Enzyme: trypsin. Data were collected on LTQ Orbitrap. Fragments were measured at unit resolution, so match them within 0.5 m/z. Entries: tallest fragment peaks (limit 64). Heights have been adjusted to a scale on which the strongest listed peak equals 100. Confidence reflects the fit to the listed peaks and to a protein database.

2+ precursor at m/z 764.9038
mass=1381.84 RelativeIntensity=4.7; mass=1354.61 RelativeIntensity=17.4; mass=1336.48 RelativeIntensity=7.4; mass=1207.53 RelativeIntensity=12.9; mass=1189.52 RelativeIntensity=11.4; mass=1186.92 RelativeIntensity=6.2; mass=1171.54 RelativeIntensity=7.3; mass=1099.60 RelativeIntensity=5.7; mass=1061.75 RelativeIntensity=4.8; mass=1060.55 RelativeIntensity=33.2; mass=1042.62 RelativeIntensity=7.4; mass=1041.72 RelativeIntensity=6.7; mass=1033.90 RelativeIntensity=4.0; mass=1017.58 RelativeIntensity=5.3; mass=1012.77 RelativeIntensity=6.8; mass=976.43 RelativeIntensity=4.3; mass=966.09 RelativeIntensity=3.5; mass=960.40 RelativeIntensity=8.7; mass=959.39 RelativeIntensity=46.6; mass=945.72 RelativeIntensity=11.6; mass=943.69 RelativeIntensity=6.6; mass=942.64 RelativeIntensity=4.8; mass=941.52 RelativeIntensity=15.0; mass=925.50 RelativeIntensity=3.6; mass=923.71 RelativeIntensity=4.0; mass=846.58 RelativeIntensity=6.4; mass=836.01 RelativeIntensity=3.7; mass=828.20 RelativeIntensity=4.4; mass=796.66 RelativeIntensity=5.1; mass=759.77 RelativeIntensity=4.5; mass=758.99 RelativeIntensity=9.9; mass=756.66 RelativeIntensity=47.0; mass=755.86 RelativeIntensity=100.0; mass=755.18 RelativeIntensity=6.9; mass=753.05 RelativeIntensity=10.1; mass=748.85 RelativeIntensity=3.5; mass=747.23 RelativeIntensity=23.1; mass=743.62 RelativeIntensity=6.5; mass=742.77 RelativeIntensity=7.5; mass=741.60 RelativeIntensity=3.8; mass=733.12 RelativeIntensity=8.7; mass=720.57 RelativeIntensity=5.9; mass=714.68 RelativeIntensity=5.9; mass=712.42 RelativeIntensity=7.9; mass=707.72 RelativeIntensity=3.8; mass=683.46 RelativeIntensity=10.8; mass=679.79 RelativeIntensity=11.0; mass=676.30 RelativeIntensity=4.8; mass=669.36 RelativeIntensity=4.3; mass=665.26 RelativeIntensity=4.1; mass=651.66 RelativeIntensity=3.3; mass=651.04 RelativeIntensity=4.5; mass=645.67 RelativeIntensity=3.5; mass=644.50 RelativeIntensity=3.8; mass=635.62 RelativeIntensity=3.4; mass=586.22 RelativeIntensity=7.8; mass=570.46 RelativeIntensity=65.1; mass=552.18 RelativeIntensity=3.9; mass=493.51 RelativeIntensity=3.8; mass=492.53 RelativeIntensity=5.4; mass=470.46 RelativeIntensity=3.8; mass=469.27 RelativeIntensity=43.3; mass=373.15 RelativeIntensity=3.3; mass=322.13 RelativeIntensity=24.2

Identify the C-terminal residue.
Arginine (R)

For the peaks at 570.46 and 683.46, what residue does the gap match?
Gap: 113.00 | Match: leucine or isoleucine (L/I) | Residue mass: 113.08

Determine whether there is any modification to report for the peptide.
No, none to report.

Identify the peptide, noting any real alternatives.
AVATSSSELLTFFR
Assignment confidence: secure, 99%

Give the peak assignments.
322.13: y2+, 469.27: y3+, 470.46: y3+ isotope, 552.18: y4-H2O+, 570.46: y4+, 586.22: b7-H2O+, 644.50: y11++, 665.26: y5-H2O+, 679.79: y12++, 683.46: y5+, 733.12: b8+, 755.86: parent-H2O++, 925.50: y7+, 941.52: b10-H2O+, 942.64: b10-H2O+ isotope, 959.39: b10+, 960.40: b10+ isotope, 1042.62: b11-H2O+, 1060.55: b11+, 1061.75: b11+ isotope, 1099.60: y9+, 1189.52: b12-H2O+, 1207.53: b12+, 1336.48: b13-H2O+, 1354.61: b13+

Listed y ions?
y2, y3, y4, y5, y7, y9, y11 and y12.

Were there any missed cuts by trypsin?
Missed sites: 0.